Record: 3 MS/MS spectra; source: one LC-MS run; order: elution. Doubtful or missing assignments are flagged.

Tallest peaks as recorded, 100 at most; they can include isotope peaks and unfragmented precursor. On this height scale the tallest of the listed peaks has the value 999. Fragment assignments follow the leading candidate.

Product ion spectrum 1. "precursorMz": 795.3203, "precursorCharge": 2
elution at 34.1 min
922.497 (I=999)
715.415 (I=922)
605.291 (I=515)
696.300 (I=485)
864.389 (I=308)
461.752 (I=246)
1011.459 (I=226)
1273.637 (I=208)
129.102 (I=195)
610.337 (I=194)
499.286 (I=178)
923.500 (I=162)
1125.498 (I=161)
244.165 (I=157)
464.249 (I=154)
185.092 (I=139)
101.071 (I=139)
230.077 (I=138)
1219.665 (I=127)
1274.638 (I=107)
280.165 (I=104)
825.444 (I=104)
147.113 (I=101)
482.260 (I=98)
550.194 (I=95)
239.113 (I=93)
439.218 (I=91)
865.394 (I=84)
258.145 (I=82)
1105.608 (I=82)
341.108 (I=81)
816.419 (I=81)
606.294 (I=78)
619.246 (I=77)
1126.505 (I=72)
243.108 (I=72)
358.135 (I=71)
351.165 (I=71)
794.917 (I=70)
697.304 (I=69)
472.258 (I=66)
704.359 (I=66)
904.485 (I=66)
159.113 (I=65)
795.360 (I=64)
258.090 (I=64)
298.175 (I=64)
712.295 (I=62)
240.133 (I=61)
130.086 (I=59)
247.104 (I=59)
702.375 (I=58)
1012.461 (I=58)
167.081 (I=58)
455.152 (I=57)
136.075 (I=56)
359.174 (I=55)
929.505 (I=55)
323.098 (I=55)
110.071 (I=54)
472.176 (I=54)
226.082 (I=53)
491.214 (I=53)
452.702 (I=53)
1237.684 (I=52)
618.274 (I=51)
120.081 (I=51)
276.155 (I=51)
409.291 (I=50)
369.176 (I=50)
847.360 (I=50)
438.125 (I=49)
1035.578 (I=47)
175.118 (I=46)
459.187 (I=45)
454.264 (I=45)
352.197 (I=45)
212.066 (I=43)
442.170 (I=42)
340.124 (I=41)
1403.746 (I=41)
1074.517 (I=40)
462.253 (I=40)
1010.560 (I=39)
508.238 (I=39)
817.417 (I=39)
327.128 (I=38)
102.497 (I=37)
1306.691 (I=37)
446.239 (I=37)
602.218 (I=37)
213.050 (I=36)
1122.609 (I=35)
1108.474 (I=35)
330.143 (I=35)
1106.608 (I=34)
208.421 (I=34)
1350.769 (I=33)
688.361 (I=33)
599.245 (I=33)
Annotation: -
Interpretation: not identified

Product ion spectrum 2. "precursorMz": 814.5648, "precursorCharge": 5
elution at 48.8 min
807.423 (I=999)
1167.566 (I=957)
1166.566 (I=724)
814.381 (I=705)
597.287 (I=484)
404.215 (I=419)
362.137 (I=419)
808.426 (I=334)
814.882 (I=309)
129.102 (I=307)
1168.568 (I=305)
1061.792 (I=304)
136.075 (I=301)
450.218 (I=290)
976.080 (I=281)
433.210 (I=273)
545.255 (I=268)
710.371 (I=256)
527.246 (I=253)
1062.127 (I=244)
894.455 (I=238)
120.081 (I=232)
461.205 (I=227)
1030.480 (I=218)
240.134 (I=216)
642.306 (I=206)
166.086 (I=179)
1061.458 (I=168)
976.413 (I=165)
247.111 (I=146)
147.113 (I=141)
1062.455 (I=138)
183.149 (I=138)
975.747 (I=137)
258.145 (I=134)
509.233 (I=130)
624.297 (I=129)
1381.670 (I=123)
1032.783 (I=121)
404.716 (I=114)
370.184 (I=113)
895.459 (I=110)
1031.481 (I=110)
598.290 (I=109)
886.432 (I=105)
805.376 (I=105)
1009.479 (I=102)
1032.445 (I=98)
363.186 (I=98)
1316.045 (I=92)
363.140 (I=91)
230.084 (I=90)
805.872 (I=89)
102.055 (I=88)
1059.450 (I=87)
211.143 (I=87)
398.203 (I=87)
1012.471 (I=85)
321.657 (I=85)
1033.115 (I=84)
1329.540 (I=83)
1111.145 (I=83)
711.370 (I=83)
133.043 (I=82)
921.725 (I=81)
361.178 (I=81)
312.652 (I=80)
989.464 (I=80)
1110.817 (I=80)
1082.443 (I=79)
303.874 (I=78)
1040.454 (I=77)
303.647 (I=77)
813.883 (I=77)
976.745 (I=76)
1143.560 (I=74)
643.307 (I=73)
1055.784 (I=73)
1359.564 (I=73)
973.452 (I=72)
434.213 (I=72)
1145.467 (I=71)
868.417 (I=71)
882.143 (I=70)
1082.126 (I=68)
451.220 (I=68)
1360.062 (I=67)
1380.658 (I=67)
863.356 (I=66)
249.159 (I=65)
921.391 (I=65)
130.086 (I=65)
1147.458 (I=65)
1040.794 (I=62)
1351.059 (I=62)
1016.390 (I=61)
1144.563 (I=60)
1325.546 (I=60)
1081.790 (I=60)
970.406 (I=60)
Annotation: 147.113: y1, 363.186: y3, 450.218: y4, 597.287: y5, 710.371: y6, 807.423: y7, 404.215: y7²⁺, 894.455: y8, 1009.479: y9, 1329.540: y11, 863.356: y14²⁺, 921.391: y23³⁺, 975.747: y24³⁺, 1032.445: y26³⁺, 1061.458: y27³⁺, 258.145: b2, 545.255: b5, 642.306: b6, 321.657: b6²⁺, 370.184: b7²⁺, 886.432: b8, 973.452: b9, 1030.480: b10, 1143.560: b11, 129.102: y1-H2O, 130.086: y1-NH3, 1316.045: y22-H2O²⁺, 240.134: b2-H2O, 398.203: b4-H2O, 527.246: b5-H2O, 624.297: b6-H2O, 312.652: b6-H2O²⁺, 361.178: b7-H2O²⁺, 868.417: b8-H2O, 1012.471: b10-H2O, 102.055: a1, 183.149: internal PL-CO, 211.143: internal PL, 120.081: F immonium, 133.043: C(cam) immonium, 136.075: Y immonium, 404.716: y7²⁺ iso1, 451.220: y4 iso1, 598.290: y5 iso1, 643.307: b6 iso1, 711.370: y6 iso1, 808.426: y7 iso1, 895.459: y8 iso1, 921.725: y23³⁺ iso1, 976.080: y24³⁺ iso1, 976.413: y24³⁺ iso2, 976.745: y24³⁺ iso3, 1031.481: b10 iso1, 1032.783: y26³⁺ iso1, 1033.115: y26³⁺ iso2, 1061.792: y27³⁺ iso1, 1062.127: y27³⁺ iso2, 1062.455: y27³⁺ iso3, 1144.563: b11 iso1
Interpretation: EKGTEPPFSGIYLNNKEAGM[+15.9949]YHC[+57.0215]VC[+57.0215]C[+57.0215]DSPLFSSEK via the M+1 peak
Probability: 98%
Molecular formula: C175H263N45O59S4
Share of listed intensity explained: 60%
Cleavages seen: 19 of 34
Order taken from the database: E1-K2, G3-E5, L13-Y21, H22-V24, S33-E34

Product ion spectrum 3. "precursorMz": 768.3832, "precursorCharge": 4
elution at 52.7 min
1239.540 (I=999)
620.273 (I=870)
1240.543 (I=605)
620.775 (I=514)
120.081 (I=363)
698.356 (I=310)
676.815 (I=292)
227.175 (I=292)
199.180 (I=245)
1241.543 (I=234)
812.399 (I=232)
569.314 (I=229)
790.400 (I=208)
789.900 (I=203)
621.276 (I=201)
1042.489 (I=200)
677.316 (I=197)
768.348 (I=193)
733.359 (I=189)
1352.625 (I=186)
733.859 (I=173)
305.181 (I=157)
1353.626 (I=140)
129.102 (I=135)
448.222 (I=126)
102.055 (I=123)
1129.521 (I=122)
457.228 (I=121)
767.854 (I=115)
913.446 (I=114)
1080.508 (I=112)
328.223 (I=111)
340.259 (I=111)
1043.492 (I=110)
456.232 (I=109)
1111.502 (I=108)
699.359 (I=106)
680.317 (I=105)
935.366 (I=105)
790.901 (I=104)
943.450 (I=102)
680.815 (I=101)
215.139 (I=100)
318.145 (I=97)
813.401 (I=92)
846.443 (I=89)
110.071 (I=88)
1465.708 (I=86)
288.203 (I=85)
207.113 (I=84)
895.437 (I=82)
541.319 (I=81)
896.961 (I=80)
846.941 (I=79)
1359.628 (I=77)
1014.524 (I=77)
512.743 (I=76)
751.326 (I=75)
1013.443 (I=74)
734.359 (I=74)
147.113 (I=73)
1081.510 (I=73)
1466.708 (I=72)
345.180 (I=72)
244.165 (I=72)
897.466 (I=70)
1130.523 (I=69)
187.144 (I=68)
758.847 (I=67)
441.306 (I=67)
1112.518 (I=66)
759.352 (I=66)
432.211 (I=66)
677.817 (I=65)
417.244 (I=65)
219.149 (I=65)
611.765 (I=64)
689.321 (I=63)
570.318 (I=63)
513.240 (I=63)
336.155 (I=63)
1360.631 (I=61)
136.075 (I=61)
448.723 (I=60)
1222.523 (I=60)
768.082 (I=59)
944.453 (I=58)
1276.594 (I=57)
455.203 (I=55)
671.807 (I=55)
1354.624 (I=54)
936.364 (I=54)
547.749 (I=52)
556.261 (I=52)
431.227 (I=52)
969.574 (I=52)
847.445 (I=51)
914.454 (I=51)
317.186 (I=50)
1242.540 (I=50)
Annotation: 147.113: y1, 305.181: y3, 1013.443: y8, 1239.540: y10, 620.273: y10²⁺, 1352.625: y11, 676.815: y11²⁺, 1465.708: y12, 733.359: y12²⁺, 789.900: y13²⁺, 846.443: y14²⁺, 896.961: y15²⁺, 456.232: b4, 569.314: b5, 698.356: b6, 812.399: b7, 913.446: b8, 457.228: b8²⁺, 1042.489: b9, 1129.521: b10, 1276.594: b11, 689.321: b12²⁺, 129.102: y1-H2O, 1222.523: y10-NH3, 611.765: y10-NH3²⁺, 895.437: b8-H2O, 448.222: b8-H2O²⁺, 512.743: b9-H2O²⁺, 1111.502: b10-H2O, 556.261: b10-H2O²⁺, 1359.628: b12-H2O, 680.317: b12-H2O²⁺, 541.319: a5, 187.144: internal TL-CO, 199.180: internal LL-CO, 215.139: internal TL, 227.175: internal LL, 318.145: internal SFT-H2O, 328.223: internal TLL, 336.155: internal SFT, 340.259: internal LLI, 441.306: internal TLLI, 102.055: E immonium, 120.081: F immonium, 136.075: Y immonium, 448.723: b8-H2O²⁺ iso1, 513.240: b9-H2O²⁺ iso1, 570.318: b5 iso1, 620.775: y10²⁺ iso1, 621.276: y10²⁺ iso2, 677.316: y11²⁺ iso1, 677.817: y11²⁺ iso2, 680.815: b12-H2O²⁺ iso1, 699.359: b6 iso1, 733.859: y12²⁺ iso1, 734.359: y12²⁺ iso2, 790.400: y13²⁺ iso1, 790.901: y13²⁺ iso2, 813.401: b7 iso1, 846.941: y14²⁺ iso1, 847.445: y14²⁺ iso2, 897.466: y15²⁺ iso1, 914.454: b8 iso1, 1043.492: b9 iso1, 1130.523: b10 iso1, 1240.543: y10 iso1, 1241.543: y10 iso2, 1242.540: y10 iso3, 1353.626: y11 iso1, 1354.624: y11 iso2, 1360.631: b12-H2O iso1, 1466.708: y12 iso1
Interpretation: NRANIENTESFTLLIIPEC[+57.0215]NRYDTGK via the M+2 peak
Probability: 99%
Molecular formula: C131H210N38O45S
Share of listed intensity explained: 84%
Cleavages seen: 16 of 25
Order taken from the database: N1-N4, P17-E18, C19-D23, T24-G25

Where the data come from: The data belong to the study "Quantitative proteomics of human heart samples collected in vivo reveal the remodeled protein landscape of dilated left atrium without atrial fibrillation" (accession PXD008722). Sample from Homo sapiens. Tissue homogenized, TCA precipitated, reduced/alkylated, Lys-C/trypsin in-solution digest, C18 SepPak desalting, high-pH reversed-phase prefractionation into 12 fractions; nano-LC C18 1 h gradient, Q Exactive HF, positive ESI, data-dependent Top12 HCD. Conditions of this sample: material: right atrium biopsy; clinical group: mitral valve regurgitation; fraction: 1. Digestion: trypsin. The fragments were produced by HCD.